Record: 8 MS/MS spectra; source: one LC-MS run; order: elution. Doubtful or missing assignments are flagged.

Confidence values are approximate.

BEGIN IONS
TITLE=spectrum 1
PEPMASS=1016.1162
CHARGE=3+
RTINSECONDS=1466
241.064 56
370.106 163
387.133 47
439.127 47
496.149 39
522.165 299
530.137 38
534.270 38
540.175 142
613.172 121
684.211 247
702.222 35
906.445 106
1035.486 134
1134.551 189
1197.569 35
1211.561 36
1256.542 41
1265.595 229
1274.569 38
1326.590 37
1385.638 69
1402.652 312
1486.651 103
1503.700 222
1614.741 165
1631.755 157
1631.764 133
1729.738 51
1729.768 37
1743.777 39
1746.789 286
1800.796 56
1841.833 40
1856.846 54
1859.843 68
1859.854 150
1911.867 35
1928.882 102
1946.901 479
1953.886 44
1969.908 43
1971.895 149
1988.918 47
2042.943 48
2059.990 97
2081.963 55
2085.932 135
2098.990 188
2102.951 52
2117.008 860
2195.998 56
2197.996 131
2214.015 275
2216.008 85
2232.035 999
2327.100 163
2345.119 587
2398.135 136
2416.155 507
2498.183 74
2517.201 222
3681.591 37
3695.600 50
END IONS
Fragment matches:
y4: 534.270
y7: 906.445
y8: 1035.486
y9: 1134.551
y10: 1265.595
y11: 1402.652
y12: 1503.700
y13: 1631.764
y14: 1746.789
y15: 1859.854
y16: 1946.901
y17: 2059.990
y18: 2117.008
y19: 2232.035
y20: 2345.119
y21: 2416.155
y22: 2517.201
b2: 241.064
b3: 370.106
b4: 530.137
b6: 702.222
y11-NH3: 1385.638
y13-NH3: 1614.741
y14-NH3: 1729.768
y16-H2O: 1928.882
y17-NH3: 2042.943
y18-H2O: 2098.990
y19-H2O: 2214.015
y20-H2O: 2327.100
y21-H2O: 2398.135
b5-H2O: 613.172
b6-H2O: 684.211
PEC[Carbamidomethyl] internal: 387.133
Peptide call: C[Pyro-carbamidomethyl]PEC[Carbamidomethyl]TAIDGLSLDQTHMVERSEC[Carbamidomethyl]INK
Match confidence: medium, 75%
Close rivals: anything else (very low, 25%)

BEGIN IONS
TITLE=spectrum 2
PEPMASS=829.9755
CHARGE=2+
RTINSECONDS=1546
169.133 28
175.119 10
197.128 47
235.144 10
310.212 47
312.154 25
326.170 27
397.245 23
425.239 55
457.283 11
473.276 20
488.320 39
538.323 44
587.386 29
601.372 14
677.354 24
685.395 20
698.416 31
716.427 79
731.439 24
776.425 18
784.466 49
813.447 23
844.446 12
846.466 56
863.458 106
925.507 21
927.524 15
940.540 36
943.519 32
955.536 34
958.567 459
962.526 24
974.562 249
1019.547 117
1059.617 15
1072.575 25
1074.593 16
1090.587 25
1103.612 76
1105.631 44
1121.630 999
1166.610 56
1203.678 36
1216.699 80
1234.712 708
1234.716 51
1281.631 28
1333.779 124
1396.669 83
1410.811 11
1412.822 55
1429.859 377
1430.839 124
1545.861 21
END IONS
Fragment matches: none
Peptide call: unknown

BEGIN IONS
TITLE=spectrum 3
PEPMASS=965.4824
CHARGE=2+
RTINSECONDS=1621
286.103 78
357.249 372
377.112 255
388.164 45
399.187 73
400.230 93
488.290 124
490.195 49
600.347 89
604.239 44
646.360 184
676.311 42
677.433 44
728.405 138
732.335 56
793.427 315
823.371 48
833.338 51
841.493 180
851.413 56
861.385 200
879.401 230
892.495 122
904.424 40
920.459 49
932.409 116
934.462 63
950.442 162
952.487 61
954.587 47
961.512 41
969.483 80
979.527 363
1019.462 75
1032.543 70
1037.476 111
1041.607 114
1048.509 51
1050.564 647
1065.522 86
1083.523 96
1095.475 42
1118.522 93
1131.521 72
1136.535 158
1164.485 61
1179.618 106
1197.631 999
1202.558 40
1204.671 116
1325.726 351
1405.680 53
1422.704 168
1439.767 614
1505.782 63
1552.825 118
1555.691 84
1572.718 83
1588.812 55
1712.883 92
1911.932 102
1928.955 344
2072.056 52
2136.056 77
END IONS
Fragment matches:
y3: 357.249
y4: 488.290
y6: 646.360
y7: 793.427
y8: 892.495
y9: 979.527
y10: 1050.564
y11: 1197.631
y12: 1325.726
y13: 1439.767
y15: 1712.883
b3: 377.112
b4: 490.195
b5: 604.239
b6: 732.335
b7: 879.401
b8: 950.442
b9: 1037.476
b10: 1136.535
b14: 1572.718
y9-H2O: 961.512
y11-H2O: 1179.618
b7-H2O: 861.385
b9-H2O: 1019.462
b10-H2O: 1118.522
b14-NH3: 1555.691
precursor: 1928.955
C[Carbamidomethyl]IN internal: 388.164
Peptide call: SEC[Carbamidomethyl]INKFASVFGTMPLK selected as M+1
Match confidence: high, 99%
Mods: carbamidomethylation on C3
Calculated mass: 1927.9536 Da
Backbone bonds with an ion: 12 of 16
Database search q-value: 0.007
Taxon: Homo sapiens

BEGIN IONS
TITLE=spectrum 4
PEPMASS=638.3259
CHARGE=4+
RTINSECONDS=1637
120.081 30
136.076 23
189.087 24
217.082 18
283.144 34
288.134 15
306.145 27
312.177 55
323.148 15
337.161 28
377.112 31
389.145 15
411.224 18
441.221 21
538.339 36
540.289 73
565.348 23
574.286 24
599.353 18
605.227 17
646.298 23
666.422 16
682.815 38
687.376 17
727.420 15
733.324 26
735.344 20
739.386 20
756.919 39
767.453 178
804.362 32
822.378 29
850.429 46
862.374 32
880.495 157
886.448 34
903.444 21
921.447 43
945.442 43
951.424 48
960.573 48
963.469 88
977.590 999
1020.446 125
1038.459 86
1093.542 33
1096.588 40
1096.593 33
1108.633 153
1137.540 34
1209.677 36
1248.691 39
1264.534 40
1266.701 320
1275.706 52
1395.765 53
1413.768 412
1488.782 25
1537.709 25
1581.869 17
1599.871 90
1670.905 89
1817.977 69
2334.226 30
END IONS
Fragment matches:
y2: 312.177
y3: 441.221
y4: 540.289
y6: 767.453
y8: 977.590
y9: 1108.633
y10: 1209.677
y11: 1266.701
y12: 1413.768
y13++: 756.919
y14: 1599.871
y15: 1670.905
y16: 1817.977
y20: 2334.226
b2: 217.082
b3: 377.112
b5: 605.227
b6: 733.324
b8: 951.424
b9: 1038.459
y8-NH3: 960.573
y11-H2O: 1248.691
y12-H2O: 1395.765
y14-H2O: 1581.869
b7-H2O: 862.374
b9-H2O: 1020.446
a2: 189.087
FAS-H2O internal: 288.134
FAS internal: 306.145
PLKVVE internal: 666.422
immonium F: 120.081
Peptide call: SEC[Carbamidomethyl]IN[Deamidated]KFASVFGTMPLKVVEHR
Match confidence: high, 98%
Mods: carbamidomethylation on C3 and deamidation on N5
Calculated mass: 2549.2771 Da
Backbone bonds with an ion: 16 of 21
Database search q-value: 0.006
Taxon: Homo sapiens

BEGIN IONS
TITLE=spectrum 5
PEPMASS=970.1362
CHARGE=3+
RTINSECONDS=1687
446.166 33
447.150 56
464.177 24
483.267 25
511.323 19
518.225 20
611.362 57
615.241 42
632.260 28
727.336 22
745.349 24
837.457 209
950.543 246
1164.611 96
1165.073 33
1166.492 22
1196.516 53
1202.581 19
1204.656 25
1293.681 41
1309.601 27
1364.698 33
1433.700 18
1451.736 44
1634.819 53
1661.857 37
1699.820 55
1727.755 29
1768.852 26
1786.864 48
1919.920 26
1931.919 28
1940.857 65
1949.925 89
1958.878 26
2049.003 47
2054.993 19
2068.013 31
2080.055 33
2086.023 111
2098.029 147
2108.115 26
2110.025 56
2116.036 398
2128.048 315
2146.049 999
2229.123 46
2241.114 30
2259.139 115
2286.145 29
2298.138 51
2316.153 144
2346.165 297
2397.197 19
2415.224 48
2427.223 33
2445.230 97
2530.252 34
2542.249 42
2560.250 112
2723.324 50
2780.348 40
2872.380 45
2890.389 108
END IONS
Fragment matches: none
Peptide call: no confident match

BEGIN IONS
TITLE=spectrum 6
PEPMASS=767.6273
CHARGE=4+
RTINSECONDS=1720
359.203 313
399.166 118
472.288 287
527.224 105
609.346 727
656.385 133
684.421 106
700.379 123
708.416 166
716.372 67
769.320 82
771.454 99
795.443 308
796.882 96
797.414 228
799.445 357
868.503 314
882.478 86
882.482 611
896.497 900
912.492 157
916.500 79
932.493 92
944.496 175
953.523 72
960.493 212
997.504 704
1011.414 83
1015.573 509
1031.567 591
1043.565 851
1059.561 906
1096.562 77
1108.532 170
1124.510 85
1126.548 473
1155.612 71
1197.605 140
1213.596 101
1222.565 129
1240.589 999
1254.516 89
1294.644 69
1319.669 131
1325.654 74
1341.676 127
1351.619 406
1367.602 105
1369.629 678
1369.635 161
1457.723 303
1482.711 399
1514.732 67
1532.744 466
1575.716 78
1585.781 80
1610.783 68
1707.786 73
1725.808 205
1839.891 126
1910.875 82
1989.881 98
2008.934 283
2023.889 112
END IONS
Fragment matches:
y3: 359.203
y4: 472.288
y5: 609.346
y6: 708.416
y7: 795.443
y8: 882.478
y9: 997.504
y10: 1126.548
y11: 1240.589
y12: 1369.635
y13: 1482.711
y14: 1610.783
y15: 1725.808
b6: 700.379
b8: 944.496
b9: 1043.565
b12: 1457.723
b13: 1585.781
y10-H2O: 1108.532
y12-H2O: 1351.619
y14-H2O++: 796.882
y15-H2O: 1707.786
b11-NH3: 1325.654
a8: 916.500
a9: 1015.573
Peptide call: FPDALRPFVPW[Oxidation]DQLENEDSSVHISPR
Match confidence: very low, 30%
Close rivals: FPDALRP[Oxidation]FVPWDQLENEDSSVHISPR (very low, 25%); FPDALRPFVP[Oxidation]WDQLENEDSSVHISPR (very low, 10%); FP[Oxidation]DALRPFVPWDQLENEDSSVHISPR (very low, 10%); anything else (very low, 25%)
The doubt is over which residue is modified.

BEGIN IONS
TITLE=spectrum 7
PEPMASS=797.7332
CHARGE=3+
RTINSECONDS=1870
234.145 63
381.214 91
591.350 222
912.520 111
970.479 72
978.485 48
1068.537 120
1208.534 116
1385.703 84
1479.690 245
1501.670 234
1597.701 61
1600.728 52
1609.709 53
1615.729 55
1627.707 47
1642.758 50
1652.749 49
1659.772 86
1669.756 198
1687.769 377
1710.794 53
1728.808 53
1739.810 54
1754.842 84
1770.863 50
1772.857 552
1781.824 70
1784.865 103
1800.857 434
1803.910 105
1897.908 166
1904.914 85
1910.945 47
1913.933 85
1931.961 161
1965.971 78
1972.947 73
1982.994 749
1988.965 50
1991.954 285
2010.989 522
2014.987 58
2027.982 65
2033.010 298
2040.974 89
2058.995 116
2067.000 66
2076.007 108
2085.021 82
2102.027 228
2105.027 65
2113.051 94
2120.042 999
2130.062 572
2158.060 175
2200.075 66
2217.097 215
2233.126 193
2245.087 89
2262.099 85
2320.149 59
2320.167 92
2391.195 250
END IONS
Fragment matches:
y2: 234.145
y3: 381.214
y5: 591.350
y12: 1385.703
y16: 1931.961
y17: 2033.010
y18: 2120.042
y19: 2233.126
y20: 2320.167
b13: 1501.670
b14: 1600.728
b15: 1687.769
b16: 1800.857
b17: 1897.908
b18: 2010.989
b19: 2158.060
b20: 2245.087
y17-H2O: 2014.987
y18-H2O: 2102.027
b15-H2O: 1669.756
a15: 1659.772
a16: 1772.857
a18: 1982.994
a19: 2130.062
a20: 2217.097
precursor: 2391.195
Peptide call: ASISTENFRPNFDVSIPLFSK with a sodium ion in place of a proton (+21.982 Da); the site is not settled
Match confidence: fairly high, 90%
Taxon: Homo sapiens

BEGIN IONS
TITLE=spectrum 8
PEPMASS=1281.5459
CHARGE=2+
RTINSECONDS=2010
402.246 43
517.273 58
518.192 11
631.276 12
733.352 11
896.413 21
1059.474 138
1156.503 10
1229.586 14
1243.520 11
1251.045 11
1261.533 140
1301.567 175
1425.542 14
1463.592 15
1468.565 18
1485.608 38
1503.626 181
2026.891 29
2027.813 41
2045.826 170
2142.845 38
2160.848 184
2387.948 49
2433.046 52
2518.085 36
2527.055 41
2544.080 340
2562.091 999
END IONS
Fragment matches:
y3: 402.246
y4: 517.273
y6: 733.352
y7: 896.413
y8: 1059.474
y10: 1261.533
y10++: 631.276
y12: 1463.592
y20: 2433.046
b11: 1301.567
b13: 1503.626
b17: 2045.826
b18: 2160.848
y10-H2O: 1243.520
b13-H2O: 1485.608
b17-H2O: 2027.813
b18-H2O: 2142.845
precursor: 2562.091
Peptide call: EYNELLMAISDSDYYTDDINR with a sodium ion in place of a proton (+21.982 Da) (unlocalised)
Match confidence: low, 40%
Close rivals: anything else (low, 60%)

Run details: The sample analysed here came from Homo sapiens. The proteins underwent trypsin digestion. Mass spectrometer used: Q Exactive.